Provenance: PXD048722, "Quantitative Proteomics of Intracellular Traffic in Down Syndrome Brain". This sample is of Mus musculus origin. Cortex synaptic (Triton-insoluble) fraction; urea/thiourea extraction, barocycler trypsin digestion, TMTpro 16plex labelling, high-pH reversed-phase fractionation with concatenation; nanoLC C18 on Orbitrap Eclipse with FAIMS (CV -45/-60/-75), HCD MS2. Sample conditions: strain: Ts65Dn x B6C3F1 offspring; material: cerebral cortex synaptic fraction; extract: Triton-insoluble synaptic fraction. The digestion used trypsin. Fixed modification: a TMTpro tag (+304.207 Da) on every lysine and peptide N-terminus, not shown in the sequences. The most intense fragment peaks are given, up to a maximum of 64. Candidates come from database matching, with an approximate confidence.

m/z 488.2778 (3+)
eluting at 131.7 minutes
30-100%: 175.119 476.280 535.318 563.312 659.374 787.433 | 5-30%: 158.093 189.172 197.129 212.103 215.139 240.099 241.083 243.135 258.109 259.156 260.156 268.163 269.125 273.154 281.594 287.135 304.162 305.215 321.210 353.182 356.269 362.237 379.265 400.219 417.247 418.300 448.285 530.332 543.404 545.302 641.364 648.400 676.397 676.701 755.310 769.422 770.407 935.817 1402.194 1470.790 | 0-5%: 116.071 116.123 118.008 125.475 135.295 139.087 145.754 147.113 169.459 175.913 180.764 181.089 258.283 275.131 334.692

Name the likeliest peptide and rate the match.
GNSLQEILER, probability 0.99

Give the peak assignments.
158.09 = y1-17; 175.12 = y1; 215.14 = EI-28 internal; 240.10 = QE-18 internal; 243.14 = EI internal; 258.11 = QE internal; 287.14 = y2-17; 304.16 = y2; 305.22 = whole tag; 362.24 = b1; 400.22 = y3-17; 417.25 = y3; 448.29 = a2; 476.28 = b2; 530.33 = y4; 535.32 = a3; 545.30 = b3-18; 563.31 = b3; 641.36 = y5-18; 648.40 = a4; 659.37 = y5; 676.40 = b4; 769.42 = y6-18; 770.41 = y6-17; 787.43 = y6

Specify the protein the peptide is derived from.
Vigilin (Hdlbp, Q8VDJ3), residues 315 to 324.

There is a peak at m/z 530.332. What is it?
The ion observed at m/z 530.332 is y4. It represents the last 4 residues (ILER), charge 1+.

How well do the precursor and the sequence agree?
Calculated m/z 488.2777 implies an error of +0.3 ppm.

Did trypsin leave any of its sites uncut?
The peptide contains none.